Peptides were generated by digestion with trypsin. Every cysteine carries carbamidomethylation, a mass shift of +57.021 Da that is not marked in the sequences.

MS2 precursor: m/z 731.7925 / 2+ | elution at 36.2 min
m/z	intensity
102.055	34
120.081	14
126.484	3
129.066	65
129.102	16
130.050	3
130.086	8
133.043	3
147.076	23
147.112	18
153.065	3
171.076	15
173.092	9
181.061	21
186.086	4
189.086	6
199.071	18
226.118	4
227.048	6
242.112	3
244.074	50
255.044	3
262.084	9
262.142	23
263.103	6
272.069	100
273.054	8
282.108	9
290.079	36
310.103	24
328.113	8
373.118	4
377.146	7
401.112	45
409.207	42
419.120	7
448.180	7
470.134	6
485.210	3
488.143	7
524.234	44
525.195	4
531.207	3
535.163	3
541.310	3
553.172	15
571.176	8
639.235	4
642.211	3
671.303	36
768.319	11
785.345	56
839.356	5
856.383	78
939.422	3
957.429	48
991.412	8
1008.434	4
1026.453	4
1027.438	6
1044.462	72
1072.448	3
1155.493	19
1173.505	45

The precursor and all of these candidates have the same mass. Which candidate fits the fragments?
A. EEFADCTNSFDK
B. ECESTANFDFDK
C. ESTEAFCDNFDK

Result: B, ECESTANFDFDK.

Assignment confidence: very high
Peak assignments: a1 102.055; imm. F 120.081; y1-H2O 129.102; y1-NH3 130.086; imm. C(cam) 133.043; y1 147.112; int(ST-H2O) 171.076; int(TA) 173.092; int(AN) 186.086; int(ST) 189.086; a2 262.084; y2 262.142; int(FD) 263.103; b2-H2O 272.069; b2 290.079; int(NFD) 377.146; b3-H2O 401.112; y3 409.207; b3 419.120; int(ANFD) 448.180; b4-H2O 488.143; y4 524.234; int(FDFD) 525.195; y5 671.303; y6-NH3 768.319; y6 785.345; y7-NH3 839.356; y7 856.383; y8-H2O 939.422; y8 957.429; y9-H2O 1026.453; y9-NH3 1027.438; y9 1044.462; y10-H2O 1155.493; y10 1173.505